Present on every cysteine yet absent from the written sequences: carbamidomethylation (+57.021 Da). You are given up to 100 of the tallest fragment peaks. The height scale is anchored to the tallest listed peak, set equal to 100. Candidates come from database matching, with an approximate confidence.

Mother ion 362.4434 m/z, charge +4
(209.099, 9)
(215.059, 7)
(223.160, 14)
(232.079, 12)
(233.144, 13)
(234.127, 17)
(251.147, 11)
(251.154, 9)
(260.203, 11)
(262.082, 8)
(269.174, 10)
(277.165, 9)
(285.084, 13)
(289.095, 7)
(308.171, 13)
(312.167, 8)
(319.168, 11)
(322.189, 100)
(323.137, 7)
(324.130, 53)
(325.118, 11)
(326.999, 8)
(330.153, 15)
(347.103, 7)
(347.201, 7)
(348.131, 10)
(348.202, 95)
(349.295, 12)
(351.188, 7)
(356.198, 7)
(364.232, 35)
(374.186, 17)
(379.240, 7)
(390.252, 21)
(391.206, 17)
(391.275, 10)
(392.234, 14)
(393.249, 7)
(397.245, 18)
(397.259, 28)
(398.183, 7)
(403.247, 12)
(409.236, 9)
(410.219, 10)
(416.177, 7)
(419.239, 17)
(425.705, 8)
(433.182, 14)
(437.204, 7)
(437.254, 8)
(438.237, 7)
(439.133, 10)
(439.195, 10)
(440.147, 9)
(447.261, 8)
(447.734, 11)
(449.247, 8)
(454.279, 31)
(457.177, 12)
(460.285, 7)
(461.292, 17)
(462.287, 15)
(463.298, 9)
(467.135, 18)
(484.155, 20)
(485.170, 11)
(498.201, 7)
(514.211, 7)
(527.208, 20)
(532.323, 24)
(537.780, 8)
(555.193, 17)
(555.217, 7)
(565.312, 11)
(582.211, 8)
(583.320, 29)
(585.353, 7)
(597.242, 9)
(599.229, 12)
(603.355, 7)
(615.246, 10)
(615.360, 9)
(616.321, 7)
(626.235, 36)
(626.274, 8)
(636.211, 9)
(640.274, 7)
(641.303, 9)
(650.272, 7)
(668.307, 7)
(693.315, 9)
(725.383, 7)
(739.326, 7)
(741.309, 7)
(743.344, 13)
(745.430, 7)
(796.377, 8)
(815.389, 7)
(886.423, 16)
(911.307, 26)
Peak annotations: 397.259 y3 +HLK; 454.279 y4 +G; 583.320 y5 +E; 743.344 y6 +C; 449.247 b4; 437.254 y4-NH3; 565.312 y5-H2O; 796.377 y7-H2O; 616.321 y11-NH3^2; 615.360 b6-H2O
Proposed sequence: TPLHIAACEGHLK (0.90)
Elemental formula: C63H103N19O18S
Theoretical neutral mass: 1445.7449 Da
Intensity explained: 11%
Bond coverage: 5 of 12
Observed mass: 1445.744 Da

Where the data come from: The study characterises the host–parasite interface between Ligula intestinalis plerocercoids and their fish host, the common bream. Proteomes of tegumental washes from the parasite surface and of body cavity washes from infected and uninfected bream were compared, with each sample run in duplicate. Proteolysis: trypsin. Acquisition was done on timsTOF Pro.